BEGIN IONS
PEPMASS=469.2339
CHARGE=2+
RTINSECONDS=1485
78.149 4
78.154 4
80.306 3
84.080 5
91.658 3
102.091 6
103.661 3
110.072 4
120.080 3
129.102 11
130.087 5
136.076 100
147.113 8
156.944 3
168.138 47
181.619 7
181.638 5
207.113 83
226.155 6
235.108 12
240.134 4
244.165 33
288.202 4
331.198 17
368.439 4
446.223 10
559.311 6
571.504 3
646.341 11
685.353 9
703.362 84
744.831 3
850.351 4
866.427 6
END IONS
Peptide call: AYGSLDSPK, probability 0.99
Molecular formula: C41H64N10O15; Calculated mass: 936.4553 Da; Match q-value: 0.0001; Observed mass: 936.453 Da; Termini: one end was not made by the enzyme; Order not shown by the fragments: none
Marked peaks: {"84.080": "K-NH3 immonium", "129.102": "y1-H2O+", "130.087": "y1-NH3+", "136.076": "Y immonium", "147.113": "y1+", "207.113": "a2+", "226.155": "y2-H2O+", "235.108": "b2+", "244.165": "y2+", "331.198": "y3+", "446.223": "y4+", "559.311": "y5+", "646.341": "y6+", "685.353": "y7-H2O+", "703.362": "y7+", "866.427": "y8+"}

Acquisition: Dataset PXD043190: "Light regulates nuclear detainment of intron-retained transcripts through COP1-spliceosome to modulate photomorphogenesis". Species of origin: Arabidopsis thaliana. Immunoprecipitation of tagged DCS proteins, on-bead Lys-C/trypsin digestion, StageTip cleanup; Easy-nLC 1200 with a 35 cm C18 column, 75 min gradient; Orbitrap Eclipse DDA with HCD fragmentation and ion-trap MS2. The sample: genotype: DCS1 overexpression (YFP tag); treatment: immunoprecipitation bait DCS1 (YFP tag). Peptides were generated by digestion with trypsin. The fragments were produced by HCD.